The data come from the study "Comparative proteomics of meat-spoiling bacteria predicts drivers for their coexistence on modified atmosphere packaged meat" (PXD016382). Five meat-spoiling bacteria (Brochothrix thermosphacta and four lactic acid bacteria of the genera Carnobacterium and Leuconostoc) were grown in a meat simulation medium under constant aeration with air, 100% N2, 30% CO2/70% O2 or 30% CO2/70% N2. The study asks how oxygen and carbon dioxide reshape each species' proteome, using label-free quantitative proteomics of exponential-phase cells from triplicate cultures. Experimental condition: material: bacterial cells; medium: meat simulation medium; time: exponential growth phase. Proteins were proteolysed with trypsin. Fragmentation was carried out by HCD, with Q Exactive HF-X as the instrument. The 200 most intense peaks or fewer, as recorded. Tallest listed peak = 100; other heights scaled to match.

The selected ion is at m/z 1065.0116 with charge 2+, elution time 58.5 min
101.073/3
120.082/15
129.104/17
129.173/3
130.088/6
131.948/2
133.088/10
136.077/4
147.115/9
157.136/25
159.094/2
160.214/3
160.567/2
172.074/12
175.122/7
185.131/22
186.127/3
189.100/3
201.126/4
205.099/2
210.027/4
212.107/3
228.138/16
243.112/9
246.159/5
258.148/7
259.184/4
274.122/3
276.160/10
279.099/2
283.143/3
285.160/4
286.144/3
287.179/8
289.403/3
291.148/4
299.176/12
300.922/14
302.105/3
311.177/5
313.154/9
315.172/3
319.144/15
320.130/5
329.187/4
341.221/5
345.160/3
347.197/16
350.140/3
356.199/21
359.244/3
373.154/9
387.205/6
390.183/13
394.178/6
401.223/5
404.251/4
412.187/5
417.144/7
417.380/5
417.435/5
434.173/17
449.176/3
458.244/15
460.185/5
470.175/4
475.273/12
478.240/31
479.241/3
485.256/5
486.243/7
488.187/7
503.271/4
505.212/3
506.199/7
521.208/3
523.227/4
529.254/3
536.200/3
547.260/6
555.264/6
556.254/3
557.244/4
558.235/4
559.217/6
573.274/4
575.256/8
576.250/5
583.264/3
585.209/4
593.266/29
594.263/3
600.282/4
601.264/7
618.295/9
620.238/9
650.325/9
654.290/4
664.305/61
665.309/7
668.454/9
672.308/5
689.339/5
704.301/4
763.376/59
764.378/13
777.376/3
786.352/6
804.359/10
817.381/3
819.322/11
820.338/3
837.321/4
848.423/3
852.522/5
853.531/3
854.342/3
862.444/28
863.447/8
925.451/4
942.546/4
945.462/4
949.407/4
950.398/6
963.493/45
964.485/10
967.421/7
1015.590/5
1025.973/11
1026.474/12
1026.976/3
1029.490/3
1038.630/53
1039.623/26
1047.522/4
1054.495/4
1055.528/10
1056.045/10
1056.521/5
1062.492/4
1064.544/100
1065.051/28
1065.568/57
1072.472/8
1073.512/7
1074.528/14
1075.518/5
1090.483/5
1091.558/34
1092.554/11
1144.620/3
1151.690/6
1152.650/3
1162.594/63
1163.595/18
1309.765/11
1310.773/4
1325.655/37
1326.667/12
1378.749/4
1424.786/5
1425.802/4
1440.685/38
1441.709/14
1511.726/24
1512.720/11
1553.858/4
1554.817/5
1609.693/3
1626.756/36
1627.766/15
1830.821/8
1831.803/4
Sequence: ALNGFDADYAQTVVADMAEK, probability 0.99
Modified residues: none | Precursor error: +14.3 ppm | Intensity explained: 54% | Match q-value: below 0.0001 | Protein match: NAD(P)/FAD-dependent oxidoreductase (KIJ07_01165, A0ABS7V1U9) | Position in protein: 198-217 | Taxon: Leuconostoc gelidum | Observed mass: 2128.009 Da | Stretches of unproven order: none
Fragment matches:
101.073 Imm-Q
120.082 Imm-F
129.104 y1-H2O
130.088 y1-NH3
136.077 Imm-Y
147.115 y1
157.136 a2
172.074 int NG
185.131 b2
201.126 int TV
205.099 int GF
228.138 int LN
258.148 y2-H2O
276.160 y2
279.099 int DY
285.160 int LNG
286.144 int VAD
299.176 b3
302.105 int DAD
319.144 int NGF
320.130 int GFD
329.187 y3-H2O
347.197 y3
350.140 int ADY
356.199 b4
434.173 int NGFD
449.176 int FDAD
475.273 a5
478.240 y4
479.241 y4 M+1
485.256 b5-H2O
486.243 b5-NH3
503.271 b5
575.256 y5-H2O
593.266 y5
600.282 b6-H2O
601.264 b6-NH3
618.295 b6
664.305 y6
665.309 y6 M+1
672.308 b7-NH3
689.339 b7
763.376 y7
764.378 y7 M+1
786.352 b8-H2O
804.359 b8
862.444 y8
863.447 y8 M+1
949.407 b9-H2O
950.398 b9-NH3
963.493 y9
967.421 b9
1029.490 y19^2
1074.528 y10-NH3
1091.558 y10
1092.554 y10 M+1
1162.594 y11
1163.595 y11 M+1
1325.655 y12
1326.667 y12 M+1
1440.685 y13
1511.726 y14
1512.720 y14 M+1
1626.756 y15
1627.766 y15 M+1